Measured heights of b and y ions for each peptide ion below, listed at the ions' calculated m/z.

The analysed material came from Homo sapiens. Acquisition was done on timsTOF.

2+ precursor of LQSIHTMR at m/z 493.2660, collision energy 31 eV
242.150/14 <b2>
306.159/13 <y2>
329.182/11 <b3>
407.207/32 <y3>
442.266/5 <b4>
544.266/31 <y4>
657.350/17 <y5>
744.382/100 <y6>
811.413/8 <b7>
872.441/8 <y7>

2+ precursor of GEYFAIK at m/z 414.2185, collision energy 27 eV
260.197/36 <y2>
331.234/65 <y3>
350.135/48 <b3>
478.302/23 <y4>
497.203/40 <b4>
641.366/100 <y5>

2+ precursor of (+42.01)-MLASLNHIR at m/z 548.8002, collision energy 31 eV
287.142/52 <b2>
652.389/55 <y5>
739.421/44 <y6>
809.397/36 <b7>
810.458/100 <y7>